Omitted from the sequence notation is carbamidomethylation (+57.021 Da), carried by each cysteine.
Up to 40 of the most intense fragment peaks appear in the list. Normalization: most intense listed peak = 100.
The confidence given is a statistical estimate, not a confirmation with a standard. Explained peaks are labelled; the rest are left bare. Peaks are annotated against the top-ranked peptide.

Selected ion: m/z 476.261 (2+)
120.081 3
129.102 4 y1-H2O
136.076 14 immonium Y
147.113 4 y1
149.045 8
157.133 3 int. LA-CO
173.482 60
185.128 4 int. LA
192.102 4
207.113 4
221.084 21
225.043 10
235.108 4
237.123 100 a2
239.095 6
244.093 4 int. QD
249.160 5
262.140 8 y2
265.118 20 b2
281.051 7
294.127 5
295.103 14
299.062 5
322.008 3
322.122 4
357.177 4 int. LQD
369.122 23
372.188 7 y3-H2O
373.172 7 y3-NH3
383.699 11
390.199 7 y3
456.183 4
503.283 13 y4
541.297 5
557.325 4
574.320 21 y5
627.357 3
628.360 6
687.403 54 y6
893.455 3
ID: TYLALQDK [99%]
PTMs: none
Chemical formula: C43H70N10O14
Theoretical neutral mass: 950.5073 Da
Explained intensity: 55%
Species: Chlamydomonas reinhardtii

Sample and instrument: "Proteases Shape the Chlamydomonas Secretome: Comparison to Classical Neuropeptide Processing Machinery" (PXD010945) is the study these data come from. Organism of origin: Chlamydomonas reinhardtii. Sample conditions: material: soluble secretome of mating gametes; extract: SDS-PAGE gel slice, tryptic digest. Proteins were subjected to digestion with trypsin. Fragmentation was carried out by HCD, with Orbitrap Fusion as the instrument.